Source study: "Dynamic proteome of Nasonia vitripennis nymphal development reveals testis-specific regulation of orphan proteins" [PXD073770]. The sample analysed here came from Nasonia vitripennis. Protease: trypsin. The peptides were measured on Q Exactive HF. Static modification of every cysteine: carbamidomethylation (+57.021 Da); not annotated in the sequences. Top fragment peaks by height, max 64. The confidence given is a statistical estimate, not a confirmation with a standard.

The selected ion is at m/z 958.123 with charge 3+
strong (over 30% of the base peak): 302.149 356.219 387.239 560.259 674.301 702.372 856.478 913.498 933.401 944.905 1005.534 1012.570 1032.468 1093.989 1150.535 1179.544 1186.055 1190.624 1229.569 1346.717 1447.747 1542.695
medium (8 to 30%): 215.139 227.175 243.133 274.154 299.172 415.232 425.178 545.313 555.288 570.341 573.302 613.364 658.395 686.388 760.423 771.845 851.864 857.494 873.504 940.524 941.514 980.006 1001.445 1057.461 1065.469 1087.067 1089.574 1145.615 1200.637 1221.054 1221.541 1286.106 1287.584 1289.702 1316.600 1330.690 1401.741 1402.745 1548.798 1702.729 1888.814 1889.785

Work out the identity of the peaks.
560.259 -> y(4), 674.301 -> y(5), 933.401 -> y(7), 1032.468 -> y(8), 1179.544 -> y(9), 1316.600 -> y(10), 1542.695 -> y(12), 771.845 -> y(12)++, 1702.729 -> y(13), 851.864 -> y(13)++, 1888.814 -> y(14), 944.905 -> y(14)++, 1001.445 -> y(15)++, 1065.469 -> y(16)++, 1093.989 -> y(17)++, 1150.535 -> y(18)++, 1186.055 -> y(19)++, 1229.569 -> y(20)++, 1286.106 -> y(21)++, 302.149 -> b(3), 415.232 -> b(4), 573.302 -> b(6), 686.388 -> b(7), 1221.054 -> y(20)-NH3++, 555.288 -> b(6)-H2O, 274.154 -> a(3), 387.239 -> a(4), 658.395 -> a(7), 299.172 -> int. LGQ

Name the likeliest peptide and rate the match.
GPFISALGQIWCPEHFVCVNPQCR
Confidence in the match: 99%
Further peaks fit a co-eluting peptide: ILNGELDHLPEVAFYM(ox)VGPIEEVAAK/3 at m/z 957.49, with 227.175 -> b(2), 856.478 -> y(8), 913.498 -> y(9), 1005.534 -> b(9), 1012.570 -> y(10), 1401.741 -> b(13), 1548.798 -> b(14)